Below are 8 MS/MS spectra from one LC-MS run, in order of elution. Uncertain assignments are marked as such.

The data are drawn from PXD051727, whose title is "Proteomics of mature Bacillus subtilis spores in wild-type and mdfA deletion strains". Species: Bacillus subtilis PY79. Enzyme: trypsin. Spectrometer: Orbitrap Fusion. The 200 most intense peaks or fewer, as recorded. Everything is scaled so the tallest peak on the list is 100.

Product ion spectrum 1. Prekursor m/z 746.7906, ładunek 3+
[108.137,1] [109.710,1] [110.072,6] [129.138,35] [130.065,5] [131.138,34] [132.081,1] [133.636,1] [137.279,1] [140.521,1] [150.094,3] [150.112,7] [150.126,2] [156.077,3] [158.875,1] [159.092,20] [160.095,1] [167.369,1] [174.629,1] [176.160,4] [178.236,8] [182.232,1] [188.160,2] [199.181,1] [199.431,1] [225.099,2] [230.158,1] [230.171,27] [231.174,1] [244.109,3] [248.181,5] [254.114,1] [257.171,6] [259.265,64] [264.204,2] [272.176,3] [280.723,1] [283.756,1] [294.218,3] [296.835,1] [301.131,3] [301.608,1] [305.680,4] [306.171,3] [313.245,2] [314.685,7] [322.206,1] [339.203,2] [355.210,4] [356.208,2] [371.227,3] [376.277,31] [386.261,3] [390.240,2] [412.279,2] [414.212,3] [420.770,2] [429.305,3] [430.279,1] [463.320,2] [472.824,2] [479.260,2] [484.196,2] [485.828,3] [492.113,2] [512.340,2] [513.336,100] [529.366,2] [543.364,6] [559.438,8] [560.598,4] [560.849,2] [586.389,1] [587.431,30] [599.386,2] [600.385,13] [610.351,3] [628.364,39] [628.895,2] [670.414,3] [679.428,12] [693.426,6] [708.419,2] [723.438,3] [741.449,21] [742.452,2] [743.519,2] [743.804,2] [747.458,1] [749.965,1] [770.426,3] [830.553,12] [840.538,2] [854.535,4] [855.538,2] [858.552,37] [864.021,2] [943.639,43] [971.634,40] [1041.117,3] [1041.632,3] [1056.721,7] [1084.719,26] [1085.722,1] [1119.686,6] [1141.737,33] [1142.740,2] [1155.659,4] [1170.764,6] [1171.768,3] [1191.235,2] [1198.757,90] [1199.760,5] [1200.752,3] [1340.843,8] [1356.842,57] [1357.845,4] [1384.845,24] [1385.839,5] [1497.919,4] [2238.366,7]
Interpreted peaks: {"110.072": "immonium H", "129.138": "reporter", "131.138": "reporter", "159.092": "immonium W", "160.095": "immonium W+i", "230.171": "intact tag", "231.174": "intact tag+i", "244.109": "internal GW", "257.171": "y2²⁺", "294.218": "b1²⁺", "301.131": "internal GGW", "306.171": "y3-NH3²⁺", "314.685": "y3²⁺", "371.227": "y4²⁺", "376.277": "y1", "386.261": "b3²⁺", "414.212": "internal LGGW", "420.770": "b4-H2O²⁺", "479.260": "internal IIN(deam)H", "513.336": "y2", "559.438": "a1", "587.431": "b1", "610.351": "y3-H2O", "628.364": "y3", "723.438": "y4-H2O", "741.449": "y4", "742.452": "y4+i", "743.519": "a3", "830.553": "a4", "840.538": "b4-H2O", "854.535": "y5", "855.538": "y5+i", "858.552": "b4", "943.639": "a5", "971.634": "b5", "1056.721": "a6", "1084.719": "b6", "1085.722": "b6+i", "1119.686": "precursor²⁺", "1141.737": "b7", "1142.740": "b7+i", "1170.764": "a8", "1171.768": "a8+i", "1198.757": "b8", "1199.760": "b8+i", "1356.842": "a9", "1357.845": "a9+i", "1384.845": "b9", "1385.839": "b9+i", "1497.919": "b10", "2238.366": "precursor"}
Candidate peptides:
1. (tmt)-K(tmt)PSSILGGWIIN(deam)HK(tmt) (prob. 0.99)

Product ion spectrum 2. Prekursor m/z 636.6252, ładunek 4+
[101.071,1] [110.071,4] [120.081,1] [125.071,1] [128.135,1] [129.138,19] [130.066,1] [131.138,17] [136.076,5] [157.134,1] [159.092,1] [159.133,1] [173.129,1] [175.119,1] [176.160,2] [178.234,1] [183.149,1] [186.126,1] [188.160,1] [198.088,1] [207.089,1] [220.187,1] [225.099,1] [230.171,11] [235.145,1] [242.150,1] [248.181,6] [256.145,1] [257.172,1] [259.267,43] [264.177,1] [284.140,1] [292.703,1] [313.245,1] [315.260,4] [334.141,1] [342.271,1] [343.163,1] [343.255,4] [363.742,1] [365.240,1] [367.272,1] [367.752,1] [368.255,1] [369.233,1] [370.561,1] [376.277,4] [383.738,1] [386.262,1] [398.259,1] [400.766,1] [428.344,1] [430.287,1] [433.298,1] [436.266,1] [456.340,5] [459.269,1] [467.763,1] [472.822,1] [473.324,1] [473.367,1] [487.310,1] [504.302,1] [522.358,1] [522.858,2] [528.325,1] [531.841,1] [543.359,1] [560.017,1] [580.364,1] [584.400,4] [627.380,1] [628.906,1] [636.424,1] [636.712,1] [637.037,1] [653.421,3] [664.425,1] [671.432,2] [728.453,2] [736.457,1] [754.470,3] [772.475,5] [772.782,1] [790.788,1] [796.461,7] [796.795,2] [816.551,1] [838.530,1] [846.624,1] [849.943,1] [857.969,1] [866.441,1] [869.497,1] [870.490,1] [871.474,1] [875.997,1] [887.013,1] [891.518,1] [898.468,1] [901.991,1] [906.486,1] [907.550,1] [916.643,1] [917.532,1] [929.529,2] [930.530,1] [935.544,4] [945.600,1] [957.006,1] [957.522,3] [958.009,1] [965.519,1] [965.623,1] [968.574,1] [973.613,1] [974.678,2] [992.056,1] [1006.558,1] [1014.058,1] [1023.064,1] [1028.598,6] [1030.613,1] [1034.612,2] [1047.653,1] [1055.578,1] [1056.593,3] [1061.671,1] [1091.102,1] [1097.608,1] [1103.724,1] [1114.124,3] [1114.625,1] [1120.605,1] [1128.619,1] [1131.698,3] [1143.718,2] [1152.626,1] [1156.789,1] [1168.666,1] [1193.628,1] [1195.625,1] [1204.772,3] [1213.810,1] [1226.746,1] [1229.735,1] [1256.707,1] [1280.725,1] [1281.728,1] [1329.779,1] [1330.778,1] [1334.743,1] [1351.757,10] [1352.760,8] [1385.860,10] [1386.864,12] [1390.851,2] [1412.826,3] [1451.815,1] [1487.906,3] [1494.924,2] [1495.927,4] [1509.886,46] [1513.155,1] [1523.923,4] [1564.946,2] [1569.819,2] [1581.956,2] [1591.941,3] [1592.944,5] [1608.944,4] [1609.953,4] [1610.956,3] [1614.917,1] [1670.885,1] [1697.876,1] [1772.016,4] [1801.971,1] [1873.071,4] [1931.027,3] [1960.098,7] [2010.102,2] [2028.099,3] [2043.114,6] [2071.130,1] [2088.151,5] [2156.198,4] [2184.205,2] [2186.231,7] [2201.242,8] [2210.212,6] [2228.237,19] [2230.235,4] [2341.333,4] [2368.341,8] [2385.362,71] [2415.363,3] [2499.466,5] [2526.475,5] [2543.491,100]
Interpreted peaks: none
Candidate peptides: not identified

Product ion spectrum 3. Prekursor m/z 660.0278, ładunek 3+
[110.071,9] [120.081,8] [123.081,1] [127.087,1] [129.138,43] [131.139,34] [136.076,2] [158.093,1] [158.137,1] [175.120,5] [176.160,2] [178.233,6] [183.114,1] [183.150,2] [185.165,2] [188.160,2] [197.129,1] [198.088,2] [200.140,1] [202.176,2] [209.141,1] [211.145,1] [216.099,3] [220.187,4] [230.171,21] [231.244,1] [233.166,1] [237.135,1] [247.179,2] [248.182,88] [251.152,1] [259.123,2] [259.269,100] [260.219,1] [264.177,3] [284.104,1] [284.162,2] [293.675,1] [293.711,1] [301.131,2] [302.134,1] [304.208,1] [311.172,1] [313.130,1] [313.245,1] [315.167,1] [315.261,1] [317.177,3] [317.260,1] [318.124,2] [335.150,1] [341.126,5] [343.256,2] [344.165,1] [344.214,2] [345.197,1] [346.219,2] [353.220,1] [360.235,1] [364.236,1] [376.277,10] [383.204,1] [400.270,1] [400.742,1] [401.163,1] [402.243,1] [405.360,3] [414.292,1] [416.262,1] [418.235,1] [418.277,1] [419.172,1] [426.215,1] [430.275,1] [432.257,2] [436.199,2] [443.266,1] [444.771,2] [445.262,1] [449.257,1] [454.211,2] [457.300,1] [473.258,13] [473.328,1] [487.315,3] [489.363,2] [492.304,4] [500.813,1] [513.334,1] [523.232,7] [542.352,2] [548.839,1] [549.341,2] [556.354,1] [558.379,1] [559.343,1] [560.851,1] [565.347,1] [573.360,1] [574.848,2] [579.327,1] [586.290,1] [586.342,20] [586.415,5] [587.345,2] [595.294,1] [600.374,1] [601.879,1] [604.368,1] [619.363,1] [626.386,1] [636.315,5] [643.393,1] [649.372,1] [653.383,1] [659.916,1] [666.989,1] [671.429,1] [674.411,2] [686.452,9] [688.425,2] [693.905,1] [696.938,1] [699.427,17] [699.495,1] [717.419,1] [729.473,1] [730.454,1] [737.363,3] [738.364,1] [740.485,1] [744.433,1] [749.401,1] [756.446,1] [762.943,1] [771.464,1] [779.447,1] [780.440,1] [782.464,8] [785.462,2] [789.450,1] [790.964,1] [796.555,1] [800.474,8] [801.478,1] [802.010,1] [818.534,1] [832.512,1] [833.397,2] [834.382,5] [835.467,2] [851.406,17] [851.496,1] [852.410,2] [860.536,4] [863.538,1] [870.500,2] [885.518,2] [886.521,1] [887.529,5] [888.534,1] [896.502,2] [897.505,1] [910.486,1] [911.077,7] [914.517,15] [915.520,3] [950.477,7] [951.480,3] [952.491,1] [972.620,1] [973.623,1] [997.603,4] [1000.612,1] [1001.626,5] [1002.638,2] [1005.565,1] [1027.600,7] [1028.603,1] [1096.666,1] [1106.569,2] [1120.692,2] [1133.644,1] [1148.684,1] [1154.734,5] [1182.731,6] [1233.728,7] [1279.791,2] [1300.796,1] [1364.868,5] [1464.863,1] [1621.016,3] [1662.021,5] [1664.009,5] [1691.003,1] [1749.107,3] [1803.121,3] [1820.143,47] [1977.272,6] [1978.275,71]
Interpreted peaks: {"129.138": "reporter", "131.139": "reporter", "158.093": "y1-NH3", "175.120": "y1", "230.171": "intact tag", "315.167": "internal VNT", "318.124": "y2-NH3", "335.150": "y2", "344.214": "b1", "419.172": "y3-NH3", "436.199": "y3", "445.262": "a2", "473.258": "b2", "523.232": "y4", "586.342": "b3", "587.345": "b3+i", "636.315": "y5", "671.429": "a4", "699.427": "b4", "737.363": "y6", "738.364": "y6+i", "782.464": "b5-H2O", "800.474": "b5", "801.478": "b5+i", "833.397": "y7-H2O", "834.382": "y7-NH3", "851.406": "y7", "852.410": "y7+i", "886.521": "a6", "887.529": "a6+i", "888.534": "a6+2i", "896.502": "b6-H2O", "897.505": "b6-H2O+i", "914.517": "b6", "915.520": "b6+i", "950.477": "y8", "951.480": "y8+i", "952.491": "y8+2i", "1027.600": "b7", "1028.603": "b7+i"}
Candidate peptides:
1. (tmt)-NELITNLVNTLSTC(cam)R isolated at M+1 (prob. 0.99)

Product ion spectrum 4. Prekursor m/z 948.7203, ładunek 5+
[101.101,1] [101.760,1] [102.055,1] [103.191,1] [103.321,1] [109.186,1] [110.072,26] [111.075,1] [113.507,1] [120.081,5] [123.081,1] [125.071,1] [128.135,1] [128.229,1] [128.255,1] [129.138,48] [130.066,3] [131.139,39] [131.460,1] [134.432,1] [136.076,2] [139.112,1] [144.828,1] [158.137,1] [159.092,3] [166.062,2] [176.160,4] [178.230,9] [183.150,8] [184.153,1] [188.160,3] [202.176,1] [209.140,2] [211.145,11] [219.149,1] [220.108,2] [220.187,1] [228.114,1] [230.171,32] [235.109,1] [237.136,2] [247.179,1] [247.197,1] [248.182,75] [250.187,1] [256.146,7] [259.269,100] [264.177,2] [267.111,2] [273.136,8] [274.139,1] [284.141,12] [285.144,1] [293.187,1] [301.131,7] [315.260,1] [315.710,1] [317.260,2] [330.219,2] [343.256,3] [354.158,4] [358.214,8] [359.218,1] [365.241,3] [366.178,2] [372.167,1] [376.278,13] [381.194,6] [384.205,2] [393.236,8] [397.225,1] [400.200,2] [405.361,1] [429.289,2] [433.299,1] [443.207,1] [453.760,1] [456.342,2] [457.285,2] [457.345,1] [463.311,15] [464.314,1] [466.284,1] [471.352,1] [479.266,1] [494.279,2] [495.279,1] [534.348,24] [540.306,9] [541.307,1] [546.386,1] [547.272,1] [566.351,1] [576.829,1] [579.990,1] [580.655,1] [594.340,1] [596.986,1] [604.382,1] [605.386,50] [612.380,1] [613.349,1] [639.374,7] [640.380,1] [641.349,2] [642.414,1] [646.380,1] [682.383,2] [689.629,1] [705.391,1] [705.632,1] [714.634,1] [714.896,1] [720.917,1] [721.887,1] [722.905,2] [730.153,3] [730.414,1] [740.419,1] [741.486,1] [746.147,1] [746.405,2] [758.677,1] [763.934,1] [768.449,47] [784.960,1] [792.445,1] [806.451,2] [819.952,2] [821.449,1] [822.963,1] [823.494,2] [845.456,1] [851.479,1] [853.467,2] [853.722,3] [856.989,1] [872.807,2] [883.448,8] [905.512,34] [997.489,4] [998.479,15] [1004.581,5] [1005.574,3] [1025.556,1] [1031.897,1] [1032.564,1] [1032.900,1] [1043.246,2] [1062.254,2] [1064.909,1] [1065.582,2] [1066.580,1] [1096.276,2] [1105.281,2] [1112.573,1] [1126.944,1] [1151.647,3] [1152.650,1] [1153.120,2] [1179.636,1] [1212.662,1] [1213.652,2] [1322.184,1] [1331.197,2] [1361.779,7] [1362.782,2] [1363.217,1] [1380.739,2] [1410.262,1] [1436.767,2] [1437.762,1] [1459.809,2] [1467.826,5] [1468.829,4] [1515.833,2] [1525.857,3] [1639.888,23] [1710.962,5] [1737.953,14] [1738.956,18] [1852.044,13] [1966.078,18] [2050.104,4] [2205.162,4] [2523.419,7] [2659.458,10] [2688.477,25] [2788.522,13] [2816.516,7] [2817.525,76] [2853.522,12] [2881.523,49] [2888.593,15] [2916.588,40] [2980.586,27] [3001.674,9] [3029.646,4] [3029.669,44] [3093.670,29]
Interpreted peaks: {"102.055": "immonium E", "110.072": "immonium H", "111.075": "immonium H+i", "120.081": "immonium F", "128.135": "reporter", "129.138": "reporter", "131.139": "reporter", "136.076": "immonium Y", "159.092": "immonium W", "230.171": "intact tag", "274.139": "internal SSV", "358.214": "internal PLF", "359.218": "internal PLF+i", "365.241": "a1", "366.178": "internal VHE", "372.167": "internal HYA", "376.278": "y1", "381.194": "internal PWP", "384.205": "internal FVH", "393.236": "b1", "397.225": "internal IPW", "400.200": "internal VHY", "443.207": "internal HYAA", "457.285": "internal PLFV", "463.311": "y2", "464.314": "y2+i", "494.279": "y7-NH3²⁺", "534.348": "y3", "540.306": "b2", "541.307": "b2+i", "547.272": "internal FVHY", "594.340": "internal PLFVH", "605.386": "y4", "639.374": "b3", "640.380": "b3+i", "641.349": "internal PWPLF", "740.419": "internal PWPLFV", "768.449": "y5", "822.963": "y12²⁺", "883.448": "b5", "905.512": "y6", "998.479": "b6", "1004.581": "y7", "1031.897": "b21³⁺", "1151.647": "y8", "1152.650": "y8+i", "1361.779": "y10", "1362.782": "y10+i"}
Candidate peptides:
1. (tmt)-YFVEN(deam)DIK(tmt)GTVINMSSVHEK(tmt)IPWPLFVHYAASK(tmt) isolated at M+2 (prob. 0.80)
2. (tmt)-YFVENDIK(tmt)GTVIN(deam)MSSVHEK(tmt)IPWPLFVHYAASK(tmt) isolated at M+2 (prob. 0.05)

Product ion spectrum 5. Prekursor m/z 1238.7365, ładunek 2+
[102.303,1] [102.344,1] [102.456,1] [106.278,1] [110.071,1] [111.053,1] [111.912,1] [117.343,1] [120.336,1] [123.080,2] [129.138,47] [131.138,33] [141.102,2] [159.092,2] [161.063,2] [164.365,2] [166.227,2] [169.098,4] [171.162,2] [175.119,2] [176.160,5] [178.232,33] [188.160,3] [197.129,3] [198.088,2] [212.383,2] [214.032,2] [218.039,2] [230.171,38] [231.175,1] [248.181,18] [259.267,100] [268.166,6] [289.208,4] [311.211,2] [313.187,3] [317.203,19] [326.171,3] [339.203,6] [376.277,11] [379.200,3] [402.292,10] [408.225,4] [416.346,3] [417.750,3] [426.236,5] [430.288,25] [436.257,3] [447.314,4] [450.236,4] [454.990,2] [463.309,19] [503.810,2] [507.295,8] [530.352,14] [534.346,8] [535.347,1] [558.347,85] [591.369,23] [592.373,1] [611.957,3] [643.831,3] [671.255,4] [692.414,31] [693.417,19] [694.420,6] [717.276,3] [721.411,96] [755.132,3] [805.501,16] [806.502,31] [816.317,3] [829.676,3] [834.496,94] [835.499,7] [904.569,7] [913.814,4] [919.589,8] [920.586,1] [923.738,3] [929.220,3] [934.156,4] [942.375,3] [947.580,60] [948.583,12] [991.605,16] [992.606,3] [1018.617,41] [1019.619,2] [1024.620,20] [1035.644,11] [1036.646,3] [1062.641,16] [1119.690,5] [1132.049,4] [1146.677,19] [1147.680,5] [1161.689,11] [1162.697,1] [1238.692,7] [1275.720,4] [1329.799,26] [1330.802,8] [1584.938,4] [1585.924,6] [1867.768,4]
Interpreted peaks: {"129.138": "reporter", "131.138": "reporter", "141.102": "internal PA-CO", "169.098": "internal PA", "230.171": "intact tag", "231.175": "intact tag+i", "268.166": "internal PAV", "289.208": "a1", "313.187": "internal LAQ", "317.203": "b1", "339.203": "internal PAVA", "376.277": "y1", "402.292": "a2", "426.236": "internal PAVAS", "430.288": "b2", "463.309": "y2", "530.352": "a3", "534.346": "y3", "535.347": "y3+i", "558.347": "b3", "591.369": "y4", "592.373": "y4+i", "692.414": "y5", "693.417": "a4", "694.420": "a4+i", "721.411": "b4", "805.501": "y6", "806.502": "a5", "834.496": "b5", "835.499": "b5+i", "904.569": "y7", "919.589": "a6", "920.586": "a6+i", "947.580": "b6", "948.583": "b6+i", "991.605": "y8", "992.606": "y8+i", "1018.617": "b7", "1019.619": "b7+i", "1062.641": "y9", "1146.677": "b8", "1147.680": "b8+i", "1329.799": "y12", "1330.802": "y12+i"}
Candidate peptides:
1. (tmt)-SLQYLLAQPAVASVITGASK(tmt) isolated at M+1 (prob. 0.99)

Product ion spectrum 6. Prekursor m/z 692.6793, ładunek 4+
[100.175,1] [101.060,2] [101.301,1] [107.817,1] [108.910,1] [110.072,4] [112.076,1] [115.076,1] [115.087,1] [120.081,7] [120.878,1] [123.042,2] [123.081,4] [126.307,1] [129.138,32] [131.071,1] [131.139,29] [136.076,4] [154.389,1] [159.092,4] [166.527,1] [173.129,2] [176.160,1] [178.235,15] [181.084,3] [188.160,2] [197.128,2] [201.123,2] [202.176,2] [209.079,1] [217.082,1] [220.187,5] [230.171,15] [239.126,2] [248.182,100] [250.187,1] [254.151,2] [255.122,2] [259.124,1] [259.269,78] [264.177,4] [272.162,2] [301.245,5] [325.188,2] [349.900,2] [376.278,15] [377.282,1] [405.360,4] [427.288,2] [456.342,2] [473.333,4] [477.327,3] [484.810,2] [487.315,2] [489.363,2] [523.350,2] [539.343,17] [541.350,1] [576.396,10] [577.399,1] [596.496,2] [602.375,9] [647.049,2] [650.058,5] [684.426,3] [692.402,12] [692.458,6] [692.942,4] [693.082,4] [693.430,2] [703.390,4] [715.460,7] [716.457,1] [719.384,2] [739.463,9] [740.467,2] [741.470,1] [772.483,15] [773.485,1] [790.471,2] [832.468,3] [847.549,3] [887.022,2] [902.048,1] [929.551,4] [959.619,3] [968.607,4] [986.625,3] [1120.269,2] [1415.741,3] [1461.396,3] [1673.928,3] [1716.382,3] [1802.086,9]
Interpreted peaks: {"129.138": "reporter", "131.139": "reporter", "136.076": "immonium Y", "230.171": "intact tag", "254.151": "internal GLT-H2O", "272.162": "internal GLT", "301.245": "a1", "376.278": "y1", "377.282": "y1+i", "539.343": "y2", "602.375": "b4", "703.390": "internal SK(tmt)EE", "715.460": "b5", "716.457": "b5+i", "739.463": "y4", "740.467": "y4+i", "741.470": "y4+2i", "772.483": "b6", "773.485": "b6+i", "968.607": "b8-H2O", "986.625": "b8", "1802.086": "b13"}
Candidate peptides:
1. (tmt)-VSSVLGLTISK(tmt)EELISIYK(tmt) isolated at M+1 (prob. 0.90)

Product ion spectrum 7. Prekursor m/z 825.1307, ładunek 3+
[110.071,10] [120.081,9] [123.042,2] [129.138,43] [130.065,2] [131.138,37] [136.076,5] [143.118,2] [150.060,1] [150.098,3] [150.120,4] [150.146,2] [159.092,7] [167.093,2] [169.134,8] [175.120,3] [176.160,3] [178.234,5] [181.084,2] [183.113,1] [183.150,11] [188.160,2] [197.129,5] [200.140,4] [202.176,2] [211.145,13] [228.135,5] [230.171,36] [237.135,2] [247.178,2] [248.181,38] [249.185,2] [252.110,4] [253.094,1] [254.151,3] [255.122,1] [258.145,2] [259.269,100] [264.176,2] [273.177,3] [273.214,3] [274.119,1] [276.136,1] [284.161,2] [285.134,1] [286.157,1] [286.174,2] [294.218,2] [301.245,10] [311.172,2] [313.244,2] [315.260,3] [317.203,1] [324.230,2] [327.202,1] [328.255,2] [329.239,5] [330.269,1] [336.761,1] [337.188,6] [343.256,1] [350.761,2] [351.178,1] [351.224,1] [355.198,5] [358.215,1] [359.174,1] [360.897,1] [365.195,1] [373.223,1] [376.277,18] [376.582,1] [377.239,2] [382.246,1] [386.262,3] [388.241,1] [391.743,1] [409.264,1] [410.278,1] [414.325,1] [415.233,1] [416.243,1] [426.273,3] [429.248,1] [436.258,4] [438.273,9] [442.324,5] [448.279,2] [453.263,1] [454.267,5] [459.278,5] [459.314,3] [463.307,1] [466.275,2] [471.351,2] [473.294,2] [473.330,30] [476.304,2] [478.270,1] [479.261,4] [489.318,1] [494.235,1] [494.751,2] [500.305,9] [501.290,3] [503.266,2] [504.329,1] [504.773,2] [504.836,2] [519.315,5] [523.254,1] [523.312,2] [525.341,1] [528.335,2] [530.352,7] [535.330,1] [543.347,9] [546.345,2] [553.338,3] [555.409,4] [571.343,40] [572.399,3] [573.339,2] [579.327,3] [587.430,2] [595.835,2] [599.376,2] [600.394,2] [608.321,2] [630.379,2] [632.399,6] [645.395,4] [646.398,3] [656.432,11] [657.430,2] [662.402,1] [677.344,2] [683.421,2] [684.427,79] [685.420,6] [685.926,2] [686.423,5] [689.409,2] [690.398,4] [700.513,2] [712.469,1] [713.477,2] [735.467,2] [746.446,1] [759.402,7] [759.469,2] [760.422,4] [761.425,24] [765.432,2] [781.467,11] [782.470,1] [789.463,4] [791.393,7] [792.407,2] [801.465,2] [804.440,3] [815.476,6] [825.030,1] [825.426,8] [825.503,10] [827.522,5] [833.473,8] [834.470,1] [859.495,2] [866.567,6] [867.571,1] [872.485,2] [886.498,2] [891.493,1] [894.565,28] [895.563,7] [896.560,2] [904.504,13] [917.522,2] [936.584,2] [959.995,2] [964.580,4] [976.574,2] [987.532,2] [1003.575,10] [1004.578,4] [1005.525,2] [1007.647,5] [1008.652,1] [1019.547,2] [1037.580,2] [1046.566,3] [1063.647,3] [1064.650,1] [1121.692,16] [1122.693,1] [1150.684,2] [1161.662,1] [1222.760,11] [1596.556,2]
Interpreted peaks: {"120.081": "immonium F", "129.138": "reporter", "131.138": "reporter", "136.076": "immonium Y", "159.092": "immonium W", "230.171": "intact tag", "376.277": "y1", "377.239": "b1", "448.279": "b2", "473.330": "y2", "519.315": "b3", "572.399": "y3", "632.399": "b4", "735.467": "y4", "746.446": "b5", "833.473": "b6", "834.470": "b6+i", "886.498": "b7-H2O", "904.504": "b7", "1003.575": "b8", "1004.578": "b8+i"}
Candidate peptides:
1. (tmt)-FAALNSAVWSGGSFIYVPK(tmt) isolated at M+1 (prob. 0.99)

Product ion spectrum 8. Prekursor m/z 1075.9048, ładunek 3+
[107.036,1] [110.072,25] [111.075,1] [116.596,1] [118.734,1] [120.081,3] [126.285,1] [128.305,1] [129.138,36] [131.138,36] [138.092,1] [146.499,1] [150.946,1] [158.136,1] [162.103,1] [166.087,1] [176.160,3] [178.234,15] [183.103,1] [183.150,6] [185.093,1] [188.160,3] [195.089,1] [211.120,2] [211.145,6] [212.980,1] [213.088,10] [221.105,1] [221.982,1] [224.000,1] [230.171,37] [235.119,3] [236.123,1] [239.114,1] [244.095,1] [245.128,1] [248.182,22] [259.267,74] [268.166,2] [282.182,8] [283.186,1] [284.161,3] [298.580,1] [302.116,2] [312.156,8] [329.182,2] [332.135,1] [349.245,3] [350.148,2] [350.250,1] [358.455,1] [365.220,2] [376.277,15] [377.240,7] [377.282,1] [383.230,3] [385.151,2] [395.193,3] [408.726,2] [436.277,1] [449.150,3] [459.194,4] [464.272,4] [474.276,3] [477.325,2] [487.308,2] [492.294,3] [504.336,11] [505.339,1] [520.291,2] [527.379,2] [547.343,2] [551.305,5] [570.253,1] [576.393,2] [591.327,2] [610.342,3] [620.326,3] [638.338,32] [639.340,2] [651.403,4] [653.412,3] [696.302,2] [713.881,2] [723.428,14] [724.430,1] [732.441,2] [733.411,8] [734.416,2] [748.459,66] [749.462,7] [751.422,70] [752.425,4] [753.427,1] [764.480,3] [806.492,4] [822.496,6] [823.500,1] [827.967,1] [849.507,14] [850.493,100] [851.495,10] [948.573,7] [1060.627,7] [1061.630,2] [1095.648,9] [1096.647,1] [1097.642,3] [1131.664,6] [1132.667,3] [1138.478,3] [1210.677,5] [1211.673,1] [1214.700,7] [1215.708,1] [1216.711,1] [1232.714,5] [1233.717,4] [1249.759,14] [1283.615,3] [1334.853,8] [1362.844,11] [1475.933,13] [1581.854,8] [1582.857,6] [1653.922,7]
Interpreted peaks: {"110.072": "immonium H", "111.075": "immonium H+i", "120.081": "immonium F", "129.138": "reporter", "131.138": "reporter", "183.150": "internal PL-CO", "185.093": "internal PD-CO", "211.120": "internal TH-CO", "211.145": "internal PL", "213.088": "internal PD", "221.105": "internal TH-H2O", "230.171": "intact tag", "235.119": "internal HP", "236.123": "internal HP+i", "239.114": "internal TH", "245.128": "internal PF", "282.182": "internal PLA", "283.186": "internal PLA+i", "302.116": "internal WD", "312.156": "internal PDV", "349.245": "a1", "350.148": "internal HPD", "350.250": "a1+i", "376.277": "y1", "377.240": "b1", "377.282": "y1+i", "383.230": "internal PLAT", "436.277": "a2", "449.150": "internal M(ox)WD", "459.194": "internal PDVM(ox)", "464.272": "b2", "487.308": "y2-NH3", "504.336": "y2", "505.339": "y2+i", "520.291": "internal PLATH", "551.305": "b3", "610.342": "a4", "620.326": "b4-H2O", "638.338": "b4", "639.340": "b4+i", "651.403": "y3", "723.428": "a5", "724.430": "a5+i", "733.411": "b5-H2O", "734.416": "b5-H2O+i", "748.459": "y4", "749.462": "y4+i", "751.422": "b5", "752.425": "b5+i", "753.427": "b5+2i", "822.496": "a6", "823.500": "a6+i", "849.507": "y5", "850.493": "b6", "851.495": "b6+i", "948.573": "y6", "1060.627": "b8", "1061.630": "b8+i", "1095.648": "y7", "1096.647": "y7+i", "1097.642": "y7+2i", "1131.664": "b9", "1132.667": "b9+i", "1210.677": "y8", "1211.673": "y8+i", "1214.700": "b10-H2O", "1215.708": "b10-H2O+i", "1216.711": "b10-H2O+2i", "1232.714": "b10", "1233.717": "b10+i", "1581.854": "b13", "1582.857": "b13+i"}
Candidate peptides:
1. (tmt)-FSSSIVPLATHPDVM(ox)WDFVTPFQK(tmt) isolated at M+2 (prob. 0.90)
2. (tmt)-FSSSIVPLATHPDVMW(ox)DFVTPFQK(tmt) isolated at M+2 (prob. 0.10)
The site of the modification is ambiguous.